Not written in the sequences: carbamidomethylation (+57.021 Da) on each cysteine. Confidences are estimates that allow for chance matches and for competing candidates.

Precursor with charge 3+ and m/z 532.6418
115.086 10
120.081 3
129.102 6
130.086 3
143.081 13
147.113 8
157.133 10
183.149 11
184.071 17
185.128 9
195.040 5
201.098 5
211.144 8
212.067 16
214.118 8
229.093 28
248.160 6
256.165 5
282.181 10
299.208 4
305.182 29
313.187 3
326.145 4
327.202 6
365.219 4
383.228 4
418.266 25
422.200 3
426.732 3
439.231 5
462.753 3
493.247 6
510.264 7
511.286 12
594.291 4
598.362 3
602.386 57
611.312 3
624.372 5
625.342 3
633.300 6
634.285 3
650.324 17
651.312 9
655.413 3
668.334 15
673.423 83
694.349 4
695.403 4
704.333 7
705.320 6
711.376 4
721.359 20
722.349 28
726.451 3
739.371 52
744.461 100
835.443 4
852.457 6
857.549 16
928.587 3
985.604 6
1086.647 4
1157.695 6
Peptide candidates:
- NNPLATGAIAAALLGTK: 99%
Modified residues: none; Elemental formula: C70H122N20O22; Precursor error: -0.4 ppm; Backbone bonds with an ion: 14 of 16; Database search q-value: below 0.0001; Order taken from the database: A12-L13
Ion assignments: 115.086 internal AA-CO | 129.102 y1-H2O | 130.086 y1-NH3 | 143.081 internal AA | 147.113 y1 | 157.133 internal LA-CO | 183.149 internal PL-CO | 185.128 internal LA | 201.098 a2 | 211.144 internal PL | 212.067 b2-NH3 | 214.118 internal AAA | 229.093 b2 | 248.160 y2 | 256.165 internal AIA | 282.181 internal PLA | 305.182 y3 | 313.187 internal GAIA | 326.145 b3 | 327.202 internal AIAA | 383.228 internal PLAT | 418.266 y4 | 422.200 b4-NH3 | 439.231 b4 | 510.264 b5 | 511.286 internal PLATGA | 594.291 b6-NH3 | 602.386 y6 | 611.312 b6 | 650.324 b7-H2O | 651.312 b7-NH3 | 655.413 y7-H2O | 668.334 b7 | 673.423 y7 | 711.376 a8 | 721.359 b8-H2O | 722.349 b8-NH3 | 726.451 y8-H2O | 739.371 b8 | 744.461 y8 | 852.457 b9 | 857.549 y9 | 928.587 y10 | 985.604 y11 | 1086.647 y12 | 1157.695 y13

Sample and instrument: Digestion enzyme: trypsin. Peptides were fragmented with HCD and the spectra were recorded on Orbitrap Exploris 480.